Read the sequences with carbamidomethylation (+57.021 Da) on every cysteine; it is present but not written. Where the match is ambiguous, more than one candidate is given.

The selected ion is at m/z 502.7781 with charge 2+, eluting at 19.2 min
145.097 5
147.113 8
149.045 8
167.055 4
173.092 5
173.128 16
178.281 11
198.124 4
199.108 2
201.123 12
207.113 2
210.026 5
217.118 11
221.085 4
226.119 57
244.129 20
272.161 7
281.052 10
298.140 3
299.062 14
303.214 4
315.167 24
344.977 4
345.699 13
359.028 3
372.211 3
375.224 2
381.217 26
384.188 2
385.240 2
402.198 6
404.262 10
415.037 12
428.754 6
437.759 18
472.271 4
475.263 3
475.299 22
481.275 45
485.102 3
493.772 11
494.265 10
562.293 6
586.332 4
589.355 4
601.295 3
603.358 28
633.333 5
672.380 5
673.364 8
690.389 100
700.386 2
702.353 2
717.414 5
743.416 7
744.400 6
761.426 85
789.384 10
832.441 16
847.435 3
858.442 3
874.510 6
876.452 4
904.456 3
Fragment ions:
690.39: y6
761.43: y7
226.12: b2-H2O
603.36: y5
381.22: y7(2+)
315.17: b3
475.30: y4
244.13: b2
437.76: y8(2+)
345.70: y6(2+)
493.77: prec-H2O(2+)
404.26: y3
494.27: prec-NH3(2+)
147.11: y1
673.36: y6-NH3
272.16: LAS internal
743.42: y7-H2O
874.51: y8
402.20: b4
744.40: y7-NH3
428.75: y8-H2O(2+)
173.09: AT internal
145.10: AT-CO internal
672.38: y6-H2O
586.33: y5-NH3
303.21: y2
372.21: y7-H2O(2+)
858.44: b8
601.30: b6
384.19: b4-H2O
Candidate: (carb)-SLASQATRK, probability 0.90
Calculated mass: 1003.5411 Da | Precursor error: +0.6 ppm | Backbone bonds with an ion: 8 of 8 | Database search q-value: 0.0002 | Stretches of unproven order: none

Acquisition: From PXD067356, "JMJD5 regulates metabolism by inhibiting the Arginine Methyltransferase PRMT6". The study's record names Homo sapiens and Mus musculus. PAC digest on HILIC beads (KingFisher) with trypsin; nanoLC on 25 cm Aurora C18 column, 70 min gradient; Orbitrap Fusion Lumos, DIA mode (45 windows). Sample details: genotype: JMJD5 wild type. Peptides were generated by digestion with trypsin. Instrument = Orbitrap Fusion Lumos; fragmentation = HCD.